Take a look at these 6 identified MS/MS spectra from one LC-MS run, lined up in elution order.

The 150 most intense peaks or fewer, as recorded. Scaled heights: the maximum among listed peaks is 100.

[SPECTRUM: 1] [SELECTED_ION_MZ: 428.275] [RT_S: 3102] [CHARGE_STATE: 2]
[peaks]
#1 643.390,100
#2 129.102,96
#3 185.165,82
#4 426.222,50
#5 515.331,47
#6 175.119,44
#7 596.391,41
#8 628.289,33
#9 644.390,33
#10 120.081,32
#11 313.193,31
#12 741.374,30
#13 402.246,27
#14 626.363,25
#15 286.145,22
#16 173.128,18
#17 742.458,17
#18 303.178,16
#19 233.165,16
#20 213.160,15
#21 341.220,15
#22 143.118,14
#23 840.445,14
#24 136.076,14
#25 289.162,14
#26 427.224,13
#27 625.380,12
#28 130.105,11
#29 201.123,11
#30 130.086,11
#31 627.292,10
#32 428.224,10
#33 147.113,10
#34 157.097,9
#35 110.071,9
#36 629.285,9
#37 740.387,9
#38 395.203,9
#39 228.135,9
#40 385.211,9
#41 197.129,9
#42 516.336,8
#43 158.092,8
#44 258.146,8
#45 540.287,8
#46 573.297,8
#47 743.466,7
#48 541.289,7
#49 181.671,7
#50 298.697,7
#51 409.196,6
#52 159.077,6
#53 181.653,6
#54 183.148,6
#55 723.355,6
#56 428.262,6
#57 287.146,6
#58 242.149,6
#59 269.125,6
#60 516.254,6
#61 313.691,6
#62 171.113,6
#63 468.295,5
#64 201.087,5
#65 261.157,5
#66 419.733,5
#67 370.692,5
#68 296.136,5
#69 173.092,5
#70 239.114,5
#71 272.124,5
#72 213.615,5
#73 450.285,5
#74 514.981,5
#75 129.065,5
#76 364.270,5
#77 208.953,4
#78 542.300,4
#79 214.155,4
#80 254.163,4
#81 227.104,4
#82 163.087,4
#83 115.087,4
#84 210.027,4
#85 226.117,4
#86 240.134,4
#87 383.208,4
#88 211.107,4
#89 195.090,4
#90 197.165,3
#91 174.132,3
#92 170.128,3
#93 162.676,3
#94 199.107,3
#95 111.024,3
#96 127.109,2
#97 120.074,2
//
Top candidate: LVQLVQR
Posterior probability: 99%
Could also be: nothing close
Mods: none; Calculated mass: 854.5338 Da; Neutral mass: 854.535 Da
Explained peaks: 158.092: y_1-17 | 175.119: y_1 | 185.165: a_2 | 213.160: b_2 | 303.178: y_2 | 341.220: b_3 | 402.246: y_3 | 515.331: y_4 | 516.336: y_4 iso1 | 626.363: y_5-17 | 643.390: y_5 | 644.390: y_5 iso1 | 742.458: y_6 | 743.466: y_6 iso1
Looks chimeric with: GVDGIVLSNHGGR, 3+, precursor 427.56. Ions: 157.097: b_2 | 272.124: b_3 | 289.162: y_3 | 426.222: y_4 | 740.387: y_7

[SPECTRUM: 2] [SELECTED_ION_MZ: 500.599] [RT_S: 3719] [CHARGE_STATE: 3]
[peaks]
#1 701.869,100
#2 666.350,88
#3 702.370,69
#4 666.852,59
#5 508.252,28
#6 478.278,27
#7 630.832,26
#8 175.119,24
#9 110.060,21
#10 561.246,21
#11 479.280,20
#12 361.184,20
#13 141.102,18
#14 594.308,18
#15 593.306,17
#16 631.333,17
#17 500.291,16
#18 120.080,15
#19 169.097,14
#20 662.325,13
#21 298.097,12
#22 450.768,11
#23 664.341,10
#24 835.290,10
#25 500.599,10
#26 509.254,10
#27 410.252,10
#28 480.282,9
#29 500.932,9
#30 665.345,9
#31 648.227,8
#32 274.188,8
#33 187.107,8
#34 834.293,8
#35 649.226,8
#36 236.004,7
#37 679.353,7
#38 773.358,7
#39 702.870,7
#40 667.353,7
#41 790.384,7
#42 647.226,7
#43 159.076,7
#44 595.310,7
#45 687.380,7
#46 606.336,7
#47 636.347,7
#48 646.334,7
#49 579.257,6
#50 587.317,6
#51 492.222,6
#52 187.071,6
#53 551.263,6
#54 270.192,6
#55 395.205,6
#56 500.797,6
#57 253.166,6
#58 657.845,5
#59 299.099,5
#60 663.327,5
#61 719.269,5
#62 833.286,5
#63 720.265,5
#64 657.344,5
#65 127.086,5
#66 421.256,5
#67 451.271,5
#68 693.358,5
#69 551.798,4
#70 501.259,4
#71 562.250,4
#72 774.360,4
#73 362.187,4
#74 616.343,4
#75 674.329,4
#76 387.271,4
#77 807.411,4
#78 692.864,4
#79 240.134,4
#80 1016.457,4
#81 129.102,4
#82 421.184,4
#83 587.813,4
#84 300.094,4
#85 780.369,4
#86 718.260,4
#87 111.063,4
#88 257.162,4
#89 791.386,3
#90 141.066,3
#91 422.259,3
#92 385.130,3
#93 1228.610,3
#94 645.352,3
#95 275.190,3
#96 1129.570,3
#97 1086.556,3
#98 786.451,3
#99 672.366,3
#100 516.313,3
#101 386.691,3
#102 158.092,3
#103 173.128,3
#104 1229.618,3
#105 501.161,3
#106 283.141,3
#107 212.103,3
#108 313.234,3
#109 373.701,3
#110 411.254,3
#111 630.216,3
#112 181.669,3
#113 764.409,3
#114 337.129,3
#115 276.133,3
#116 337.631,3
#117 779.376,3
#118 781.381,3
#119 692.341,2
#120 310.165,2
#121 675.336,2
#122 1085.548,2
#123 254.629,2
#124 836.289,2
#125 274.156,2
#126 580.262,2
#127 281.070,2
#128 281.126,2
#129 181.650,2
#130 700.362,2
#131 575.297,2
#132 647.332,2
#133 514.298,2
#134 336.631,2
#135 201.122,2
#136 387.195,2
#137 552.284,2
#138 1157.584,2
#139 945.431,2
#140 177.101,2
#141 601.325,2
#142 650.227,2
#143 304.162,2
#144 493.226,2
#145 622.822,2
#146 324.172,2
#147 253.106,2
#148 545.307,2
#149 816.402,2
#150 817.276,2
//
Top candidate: PAASASDRVEELVR
Posterior probability: 99%
Could also be: nothing close
Mods: none; Calculated mass: 1498.7740 Da; Neutral mass: 1498.775 Da
Explained peaks: 141.066: internal AS-18 | 141.102: a_2 | 158.092: y_1-17 | 159.076: internal AS | 169.097: b_2 | 175.119: y_1 | 240.134: b_3 | 257.162: y_2-17 | 274.188: y_2 | 275.190: y_2 iso1 | 387.271: y_3 | 450.768: y_7^2 | 451.271: y_7^2 iso1 | 500.599: precursor^3 | 500.932: precursor^3 iso1 | 516.313: y_4 | 551.798: y_9^2 | 587.317: y_10^2 | 587.813: y_10^2 iso1 | 630.832: y_11^2 | 631.333: y_11^2 iso1 | 645.352: y_5 | 657.344: y_12-18^2 | 657.845: y_12-17^2 | 666.350: y_12^2 | 666.852: y_12^2 iso1 | 667.353: y_12^2 iso2 | 692.864: y_13-18^2 | 693.358: y_13-17^2 | 701.869: y_13^2 | 702.370: y_13^2 iso1 | 702.870: y_13^2 iso2 | 1085.548: y_9-17 | 1086.556: y_9-17 iso1
Looks chimeric with: C[Carbamidomethyl]HSFDADADGFVR, 3+, precursor 499.55. Ions: 298.097: b_2 | 385.130: b_3 | 421.256: y_3 | 478.278: y_4 | 593.306: y_5 | 647.226: b_5 | 664.341: y_6 | 718.260: b_6 | 833.286: b_7

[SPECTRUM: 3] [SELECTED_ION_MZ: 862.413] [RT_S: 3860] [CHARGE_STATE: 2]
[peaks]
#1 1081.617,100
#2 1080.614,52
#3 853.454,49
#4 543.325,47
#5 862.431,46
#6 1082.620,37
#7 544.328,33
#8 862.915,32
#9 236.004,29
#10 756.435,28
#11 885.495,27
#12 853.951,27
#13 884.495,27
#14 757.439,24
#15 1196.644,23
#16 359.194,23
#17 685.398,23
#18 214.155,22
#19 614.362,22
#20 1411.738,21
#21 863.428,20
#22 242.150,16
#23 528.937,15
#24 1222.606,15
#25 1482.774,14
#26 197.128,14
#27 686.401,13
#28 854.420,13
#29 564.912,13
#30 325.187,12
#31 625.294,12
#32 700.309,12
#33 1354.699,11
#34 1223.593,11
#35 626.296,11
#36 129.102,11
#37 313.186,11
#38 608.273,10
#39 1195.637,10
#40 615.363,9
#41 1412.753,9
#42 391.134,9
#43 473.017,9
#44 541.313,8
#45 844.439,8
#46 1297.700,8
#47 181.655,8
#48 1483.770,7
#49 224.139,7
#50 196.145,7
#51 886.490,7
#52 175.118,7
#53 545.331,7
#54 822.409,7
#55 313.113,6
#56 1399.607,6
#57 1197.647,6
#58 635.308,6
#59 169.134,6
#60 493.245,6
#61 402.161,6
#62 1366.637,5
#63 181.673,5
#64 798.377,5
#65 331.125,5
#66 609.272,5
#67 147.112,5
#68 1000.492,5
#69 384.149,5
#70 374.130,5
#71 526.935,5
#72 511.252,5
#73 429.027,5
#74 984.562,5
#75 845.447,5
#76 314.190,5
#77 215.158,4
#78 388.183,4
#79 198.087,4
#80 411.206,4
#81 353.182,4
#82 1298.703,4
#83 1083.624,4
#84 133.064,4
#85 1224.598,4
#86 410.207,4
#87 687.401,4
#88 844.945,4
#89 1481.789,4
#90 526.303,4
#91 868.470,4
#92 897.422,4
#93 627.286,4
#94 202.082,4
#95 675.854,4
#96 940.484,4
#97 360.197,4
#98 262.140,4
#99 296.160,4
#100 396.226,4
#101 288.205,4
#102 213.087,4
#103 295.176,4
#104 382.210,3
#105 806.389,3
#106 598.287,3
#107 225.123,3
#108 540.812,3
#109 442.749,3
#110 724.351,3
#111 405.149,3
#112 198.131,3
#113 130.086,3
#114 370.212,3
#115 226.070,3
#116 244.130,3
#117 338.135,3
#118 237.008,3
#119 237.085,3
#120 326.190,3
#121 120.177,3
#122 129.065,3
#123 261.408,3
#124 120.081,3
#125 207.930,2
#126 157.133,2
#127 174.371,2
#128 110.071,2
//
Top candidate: NSGDKPEVVYFEPDK
Posterior probability: 90%
Could also be: nothing close
Mods: none; Calculated mass: 1722.8101 Da; Neutral mass: 1722.811 Da
Explained peaks: 120.081: imm F | 129.102: y_1-18 | 130.086: y_1-17 | 147.112: y_1 | 202.082: b_2 | 244.130: y_2-18 | 262.140: y_2 | 359.194: y_3 | 360.197: y_3 iso1 | 374.130: b_4 | 635.308: y_5 | 675.854: y_11^2 | 724.351: y_12-18^2 | 798.377: y_6 | 897.422: y_7 | 1222.606: y_10
Looks chimeric with: QLAGGTDPVQAAAPGTIR, 2+, precursor 861.96. Ions: 175.118: y_1 | 242.150: b_2 | 288.205: y_2 | 313.186: b_3 | 370.212: b_4 | 543.325: y_5 | 614.362: y_6 | 685.398: y_7 | 756.435: y_8 | 884.495: y_9 | 1080.614: y_11

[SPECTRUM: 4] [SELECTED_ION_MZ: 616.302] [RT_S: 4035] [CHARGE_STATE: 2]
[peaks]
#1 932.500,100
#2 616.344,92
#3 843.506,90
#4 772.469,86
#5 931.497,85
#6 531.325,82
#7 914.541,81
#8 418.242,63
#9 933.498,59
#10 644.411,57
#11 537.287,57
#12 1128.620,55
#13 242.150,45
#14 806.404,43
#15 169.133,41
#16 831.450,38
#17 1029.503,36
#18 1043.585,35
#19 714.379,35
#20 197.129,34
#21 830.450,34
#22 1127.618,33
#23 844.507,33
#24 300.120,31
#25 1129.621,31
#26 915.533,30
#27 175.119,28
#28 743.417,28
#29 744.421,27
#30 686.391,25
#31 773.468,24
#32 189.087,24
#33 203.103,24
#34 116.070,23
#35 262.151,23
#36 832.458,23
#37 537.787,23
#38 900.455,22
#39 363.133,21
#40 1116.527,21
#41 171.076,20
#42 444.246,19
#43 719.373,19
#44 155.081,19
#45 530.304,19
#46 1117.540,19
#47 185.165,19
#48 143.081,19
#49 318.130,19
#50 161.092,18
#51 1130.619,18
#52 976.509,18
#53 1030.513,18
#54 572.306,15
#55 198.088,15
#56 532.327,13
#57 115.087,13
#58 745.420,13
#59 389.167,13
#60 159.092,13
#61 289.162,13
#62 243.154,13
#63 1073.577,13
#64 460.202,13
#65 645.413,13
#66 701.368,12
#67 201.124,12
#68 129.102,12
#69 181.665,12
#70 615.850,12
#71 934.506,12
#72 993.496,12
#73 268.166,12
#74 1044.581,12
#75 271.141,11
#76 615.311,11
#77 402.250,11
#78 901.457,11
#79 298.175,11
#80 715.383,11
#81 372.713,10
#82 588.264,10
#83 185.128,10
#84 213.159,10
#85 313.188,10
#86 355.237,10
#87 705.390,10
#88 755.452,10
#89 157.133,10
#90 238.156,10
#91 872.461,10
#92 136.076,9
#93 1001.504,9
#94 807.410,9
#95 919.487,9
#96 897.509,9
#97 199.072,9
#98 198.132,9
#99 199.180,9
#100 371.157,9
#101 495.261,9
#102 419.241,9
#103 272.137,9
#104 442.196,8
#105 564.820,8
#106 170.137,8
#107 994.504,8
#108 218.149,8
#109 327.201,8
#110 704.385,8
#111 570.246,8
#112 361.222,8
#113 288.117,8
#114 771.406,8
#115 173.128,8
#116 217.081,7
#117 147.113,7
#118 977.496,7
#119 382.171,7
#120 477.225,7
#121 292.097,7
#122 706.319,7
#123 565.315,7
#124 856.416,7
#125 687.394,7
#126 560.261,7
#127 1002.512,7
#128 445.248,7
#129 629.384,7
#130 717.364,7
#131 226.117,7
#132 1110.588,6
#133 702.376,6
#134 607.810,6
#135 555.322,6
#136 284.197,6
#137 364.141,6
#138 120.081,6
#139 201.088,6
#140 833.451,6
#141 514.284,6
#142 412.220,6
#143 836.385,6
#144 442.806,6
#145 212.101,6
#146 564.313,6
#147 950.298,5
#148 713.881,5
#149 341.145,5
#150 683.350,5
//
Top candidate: RLESEVWESP
Posterior probability: 90%
Could also be: nothing close
Mods: none; Calculated mass: 1230.5881 Da; Neutral mass: 1230.589 Da
Explained peaks: 116.070: y_1 | 159.092: imm W | 203.103: y_2 | 714.379: b_6 | 715.383: b_6 iso1 | 872.461: a_7 | 900.455: b_7 | 901.457: b_7 iso1 | 1001.504: a_8 | 1002.512: a_8 iso1 | 1029.503: b_8 | 1030.513: b_8 iso1 | 1116.527: b_9 | 1117.540: b_9 iso1
Looks chimeric with: TSEAAQILGVSR, 2+, precursor 616.33. Ions: 175.119: y_1 | 189.087: b_2 | 262.151: y_2 | 318.130: b_3 | 361.222: y_3 | 389.167: b_4 | 418.242: y_4 | 460.202: b_5 | 531.325: y_5 | 588.264: b_6 | 644.411: y_6 | 772.469: y_7 | 843.506: y_8 | 914.541: y_9 | 1043.585: y_10 | 1130.619: y_11

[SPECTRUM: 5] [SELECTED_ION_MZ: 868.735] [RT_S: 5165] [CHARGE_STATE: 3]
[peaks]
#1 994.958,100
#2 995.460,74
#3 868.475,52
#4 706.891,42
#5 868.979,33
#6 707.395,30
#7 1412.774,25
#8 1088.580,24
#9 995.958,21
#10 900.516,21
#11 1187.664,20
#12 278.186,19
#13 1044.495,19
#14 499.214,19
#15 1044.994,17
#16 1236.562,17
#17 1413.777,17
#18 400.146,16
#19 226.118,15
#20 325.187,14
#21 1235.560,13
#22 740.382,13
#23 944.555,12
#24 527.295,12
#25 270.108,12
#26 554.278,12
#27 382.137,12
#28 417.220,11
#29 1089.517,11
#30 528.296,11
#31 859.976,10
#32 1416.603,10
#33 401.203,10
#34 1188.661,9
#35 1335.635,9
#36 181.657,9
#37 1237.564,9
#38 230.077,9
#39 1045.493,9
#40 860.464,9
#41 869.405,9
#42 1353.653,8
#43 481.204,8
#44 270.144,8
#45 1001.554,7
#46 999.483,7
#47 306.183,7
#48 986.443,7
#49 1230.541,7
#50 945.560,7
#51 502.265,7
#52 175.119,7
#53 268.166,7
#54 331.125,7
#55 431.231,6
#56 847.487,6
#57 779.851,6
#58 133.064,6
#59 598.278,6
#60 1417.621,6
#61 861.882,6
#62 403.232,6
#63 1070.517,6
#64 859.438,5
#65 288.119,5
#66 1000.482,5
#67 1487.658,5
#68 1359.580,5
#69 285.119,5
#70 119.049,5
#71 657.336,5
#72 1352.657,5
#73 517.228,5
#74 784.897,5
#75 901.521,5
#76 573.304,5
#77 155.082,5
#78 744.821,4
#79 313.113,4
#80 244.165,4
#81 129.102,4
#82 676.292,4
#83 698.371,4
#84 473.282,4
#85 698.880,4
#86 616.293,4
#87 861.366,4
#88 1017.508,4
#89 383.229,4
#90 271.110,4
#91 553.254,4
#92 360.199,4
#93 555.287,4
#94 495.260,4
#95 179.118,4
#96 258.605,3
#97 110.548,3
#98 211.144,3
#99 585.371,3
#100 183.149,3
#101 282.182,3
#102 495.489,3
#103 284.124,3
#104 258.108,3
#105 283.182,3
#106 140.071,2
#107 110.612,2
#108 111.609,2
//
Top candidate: DNTSVVPGLYAAGEC[Carbamidomethyl]AC[Carbamidomethyl]VSVHGANR
Posterior probability: 99%
Could also be: nothing close
Mods: carbamidomethylation on C15 and carbamidomethylation on C17; Calculated mass: 2603.1857 Da; Neutral mass: 2603.183 Da
Explained peaks: 175.119: y_1 | 230.077: b_2 | 258.108: internal AGE | 268.166: internal PGL | 313.113: b_3-18 | 331.125: b_3 | 360.199: y_3 | 383.229: internal SVVP | 400.146: b_4-18 | 417.220: y_4 | 431.231: internal PGLY | 499.214: b_5-18 | 502.265: internal PGLYA | 517.228: b_5 | 554.278: y_5 | 573.304: internal PGLYAA | 598.278: b_6-18 | 616.293: b_6 | 740.382: y_7 | 779.851: y_15^2 | 861.366: y_16^2 | 986.443: y_19-17^2 | 994.958: y_19^2 | 995.460: y_19^2 iso1 | 995.958: y_19^2 iso2 | 999.483: y_9 | 1000.482: y_9 iso1 | 1044.495: y_20^2 | 1044.994: y_20^2 iso1 | 1045.493: y_20^2 iso2 | 1070.517: y_10 | 1230.541: y_11 | 1236.562: y_24-17^2 | 1359.580: y_12 | 1416.603: y_13 | 1487.658: y_14

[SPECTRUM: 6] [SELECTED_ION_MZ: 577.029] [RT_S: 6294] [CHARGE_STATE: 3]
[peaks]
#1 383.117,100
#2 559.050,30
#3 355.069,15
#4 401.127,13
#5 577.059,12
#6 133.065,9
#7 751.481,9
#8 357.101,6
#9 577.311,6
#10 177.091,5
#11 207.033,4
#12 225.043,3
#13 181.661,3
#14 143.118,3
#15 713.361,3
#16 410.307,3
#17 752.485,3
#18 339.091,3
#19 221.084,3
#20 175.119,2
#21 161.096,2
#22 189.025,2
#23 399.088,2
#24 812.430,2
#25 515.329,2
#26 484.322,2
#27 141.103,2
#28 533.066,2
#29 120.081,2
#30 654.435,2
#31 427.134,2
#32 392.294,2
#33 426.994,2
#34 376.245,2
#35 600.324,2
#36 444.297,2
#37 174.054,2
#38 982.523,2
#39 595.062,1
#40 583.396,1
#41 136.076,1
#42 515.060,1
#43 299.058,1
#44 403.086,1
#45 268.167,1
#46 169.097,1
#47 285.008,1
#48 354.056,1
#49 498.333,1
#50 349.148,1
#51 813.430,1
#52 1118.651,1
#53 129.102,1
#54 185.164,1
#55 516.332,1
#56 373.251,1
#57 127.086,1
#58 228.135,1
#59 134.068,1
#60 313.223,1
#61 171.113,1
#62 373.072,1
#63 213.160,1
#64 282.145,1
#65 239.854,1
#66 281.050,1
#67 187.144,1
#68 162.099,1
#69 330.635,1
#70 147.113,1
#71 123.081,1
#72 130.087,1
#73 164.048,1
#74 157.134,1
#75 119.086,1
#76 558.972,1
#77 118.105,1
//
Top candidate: LTALVLPAAGAPAVVLPR
Posterior probability: 90%
Could also be: nothing close
Mods: none; Calculated mass: 1728.0662 Da; Neutral mass: 1728.065 Da
Explained peaks: 175.119: y_1 | 187.144: a_2 | 268.167: b_3-18 | 376.245: y_7^2 | 484.322: y_4 | 498.333: b_5 | 583.396: y_5 | 654.435: y_6 | 751.481: y_7 | 752.485: y_7 iso1 | 1118.651: y_12

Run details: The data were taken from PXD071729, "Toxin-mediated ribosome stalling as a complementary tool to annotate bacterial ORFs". Sampled organism(s): Mycobacterium tuberculosis H37Rv. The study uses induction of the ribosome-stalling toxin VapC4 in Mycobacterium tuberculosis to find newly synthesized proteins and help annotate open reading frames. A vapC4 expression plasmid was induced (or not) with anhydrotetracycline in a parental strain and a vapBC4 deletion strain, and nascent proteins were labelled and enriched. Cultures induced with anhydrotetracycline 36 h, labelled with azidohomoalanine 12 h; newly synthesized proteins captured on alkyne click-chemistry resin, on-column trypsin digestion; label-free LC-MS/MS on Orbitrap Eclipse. Cleavage enzyme: trypsin. Data were collected on Orbitrap Eclipse.